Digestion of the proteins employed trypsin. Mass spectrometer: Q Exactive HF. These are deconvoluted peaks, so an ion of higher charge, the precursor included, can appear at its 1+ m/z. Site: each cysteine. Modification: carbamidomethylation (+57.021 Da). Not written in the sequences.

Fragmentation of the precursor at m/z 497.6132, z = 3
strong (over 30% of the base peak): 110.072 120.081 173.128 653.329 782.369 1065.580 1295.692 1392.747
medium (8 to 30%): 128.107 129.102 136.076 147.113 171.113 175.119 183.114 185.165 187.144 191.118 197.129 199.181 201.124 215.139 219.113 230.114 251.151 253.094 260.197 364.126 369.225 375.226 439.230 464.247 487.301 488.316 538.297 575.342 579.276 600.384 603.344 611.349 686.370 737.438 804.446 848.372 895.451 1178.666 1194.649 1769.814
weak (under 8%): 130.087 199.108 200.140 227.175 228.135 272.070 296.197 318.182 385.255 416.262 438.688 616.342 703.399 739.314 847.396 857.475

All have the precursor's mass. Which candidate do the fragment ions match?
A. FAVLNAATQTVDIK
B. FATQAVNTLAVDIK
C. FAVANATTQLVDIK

FAVLNAATQTVDIK, listed as A. Match counts for b and y ions: 9 for A, 4 for B and 5 for C.

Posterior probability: 0.99
Fragment annotation:
* 147.113 = y1
* 260.197 = y2
* 375.226 = y3
* 575.342 = y5
* 703.399 = y6
* 804.446 = y7
* 219.113 = b2
* 318.182 = b3
* 616.342 = b6
* 129.102 = y1-H2O
* 130.087 = y1-NH3
* 686.370 = y6-NH3
* 857.475 = y8-H2O
* 191.118 = a2
* 120.081 = imm(F)